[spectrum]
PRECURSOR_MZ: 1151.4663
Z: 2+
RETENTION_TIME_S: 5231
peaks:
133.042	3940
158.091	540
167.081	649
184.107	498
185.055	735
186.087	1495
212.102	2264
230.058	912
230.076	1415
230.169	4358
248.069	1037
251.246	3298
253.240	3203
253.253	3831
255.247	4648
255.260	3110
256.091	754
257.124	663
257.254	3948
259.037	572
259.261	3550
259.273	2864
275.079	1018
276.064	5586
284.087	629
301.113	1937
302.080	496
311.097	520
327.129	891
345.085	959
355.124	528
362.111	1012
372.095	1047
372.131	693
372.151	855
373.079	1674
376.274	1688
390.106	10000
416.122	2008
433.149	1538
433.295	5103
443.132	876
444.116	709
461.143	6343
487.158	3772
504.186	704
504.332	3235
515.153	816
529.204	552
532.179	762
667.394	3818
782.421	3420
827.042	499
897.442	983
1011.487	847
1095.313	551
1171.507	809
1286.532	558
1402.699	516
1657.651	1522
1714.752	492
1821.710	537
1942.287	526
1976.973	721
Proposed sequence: C[+57.0215]DNAALPNC[+57.0215]DC[+57.0215]NDDYAGK[+229.1629] (prob. 99%)
Chemical formula: C88[13C]4H141N26[15N]O36S3
Mass error: -5.2 ppm
Matched intensity: 62%
Bond coverage: 11 of 17
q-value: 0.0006
Protein match: Uncharacterized protein (MGAL_10B058600, A0A8B6F3H4)
Measured neutral mass: 2300.918 Da
Order not fixed by the main ion series: C1-D2, L6-C11
Peak assignments: 133.042 a1 | 158.091 int. NA-CO | 184.107 int. PN-CO | 186.087 int. NA | 212.102 int. PN | 230.076 int. DN | 230.169 whole tag | 248.069 a2 | 257.124 int. NAA | 275.079 int. NC[+57.0215] | 276.064 b2 | 301.113 int. DNA | 362.111 a3 | 372.095 b3-H2O | 372.131 int. PNC[+57.0215] | 372.151 int. DNAA | 373.079 b3-NH3 | 376.274 y1 | 390.106 b3 | 433.149 a4 | 433.295 y2 | 443.132 b4-H2O | 444.116 b4-NH3 | 461.143 b4 | 487.158 int. PNC[+57.0215]D | 504.186 a5 | 504.332 y3 | 515.153 b5-NH3 | 532.179 b5 | 667.394 y4 | 782.421 y5 | 897.442 y6 | 1011.487 y7

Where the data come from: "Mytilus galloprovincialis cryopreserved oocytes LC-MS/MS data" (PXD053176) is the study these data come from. In terms of species, the sample is from Mytilus galloprovincialis. Experimental condition: material: oocytes; multiplexed conditions: seawater control, DMSO 1.5 M, ethylene glycol 1.5 M, each cryoprotectant with flash freezing or monitored slow freezing; fraction: 1. Protein digestion was performed with trypsin. Acquisition instrument: LTQ Orbitrap Elite.